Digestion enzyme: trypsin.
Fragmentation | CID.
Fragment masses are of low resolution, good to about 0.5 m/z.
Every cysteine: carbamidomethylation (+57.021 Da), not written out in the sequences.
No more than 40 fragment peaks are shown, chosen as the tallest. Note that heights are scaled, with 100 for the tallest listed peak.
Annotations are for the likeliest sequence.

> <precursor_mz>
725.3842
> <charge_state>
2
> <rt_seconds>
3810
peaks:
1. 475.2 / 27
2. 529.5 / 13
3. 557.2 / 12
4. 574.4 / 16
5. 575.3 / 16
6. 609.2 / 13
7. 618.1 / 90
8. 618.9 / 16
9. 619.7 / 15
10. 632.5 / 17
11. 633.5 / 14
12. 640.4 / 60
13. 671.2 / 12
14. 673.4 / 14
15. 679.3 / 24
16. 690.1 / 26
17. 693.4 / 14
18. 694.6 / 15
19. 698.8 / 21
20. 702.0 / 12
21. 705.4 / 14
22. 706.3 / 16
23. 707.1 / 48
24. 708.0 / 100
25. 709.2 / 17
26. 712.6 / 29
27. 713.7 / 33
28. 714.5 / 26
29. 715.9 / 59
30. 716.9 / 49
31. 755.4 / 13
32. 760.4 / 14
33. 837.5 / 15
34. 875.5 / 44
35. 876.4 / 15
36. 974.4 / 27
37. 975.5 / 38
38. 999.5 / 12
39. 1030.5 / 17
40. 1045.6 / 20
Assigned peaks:
  475.2 y4+
  574.4 y5+
  673.4 y6+
  760.4 y7+
  875.5 y8+
  1045.6 y10+
  640.4 y12++
  575.3 b6+
  975.5 b10+
  557.2 b6-H2O+
  715.9 p-H2O++
Candidate sequences:
#1 GISM[+15.9949]AVDSVVTNLK - 99%
Mods: oxidation on M4; Elemental formula: C61H108N16O22S; Intensity explained: 30%; Residues the ladder does not order: G1-I2, S3-M4, A5-V6, T11-K14